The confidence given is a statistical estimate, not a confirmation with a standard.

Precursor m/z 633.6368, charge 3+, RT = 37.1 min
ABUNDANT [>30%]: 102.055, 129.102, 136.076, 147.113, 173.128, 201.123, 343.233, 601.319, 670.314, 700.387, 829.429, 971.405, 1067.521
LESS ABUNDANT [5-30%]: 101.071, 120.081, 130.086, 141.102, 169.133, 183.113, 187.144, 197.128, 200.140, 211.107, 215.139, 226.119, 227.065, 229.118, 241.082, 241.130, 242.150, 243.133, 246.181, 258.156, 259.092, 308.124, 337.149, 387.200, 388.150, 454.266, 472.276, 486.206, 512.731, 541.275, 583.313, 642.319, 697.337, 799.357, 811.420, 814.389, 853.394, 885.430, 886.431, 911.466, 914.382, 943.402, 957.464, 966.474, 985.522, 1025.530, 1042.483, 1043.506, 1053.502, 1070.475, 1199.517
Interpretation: TREPGEEDGVEVEEPVK, 0.99
Bonds covered: 14 of 16 | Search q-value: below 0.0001 | Source protein: G patch domain-containing protein 4 (Dmel\CG15561, Q9V9Z8) | Residues: 279-295 | Taxon: Drosophila melanogaster | Neutral mass: 1897.889 Da
Annotation: 102.06 (imm E); 129.10 (y1-H2O); 130.09 (y1-NH3); 147.11 (y1); 169.13 (int. PV-CO); 197.13 (int. PV); 201.12 (int. VE-CO); 211.11 (int. VE-H2O); 229.12 (int. VE); 241.08 (int. EE-H2O); 241.13 (b2-NH3); 246.18 (y2); 258.16 (b2); 259.09 (int. EE); 343.23 (y3); 387.20 (b3); 454.27 (y4-H2O); 472.28 (y4); 486.21 (b9++); 541.28 (b5); 583.31 (y5-H2O); 601.32 (y5); 642.32 (a6); 670.31 (b6); 700.39 (y6); 799.36 (b7); 811.42 (y7-H2O); 829.43 (y7); 911.47 (y8-NH3); 914.38 (b8); 971.41 (b9); 985.52 (y9); 1042.48 (a10); 1070.48 (b10); 1199.52 (b11)

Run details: Sample source (organism): Drosophila melanogaster. Digestion of the proteins employed trypsin. Instrument: Q Exactive (fragmentation by HCD).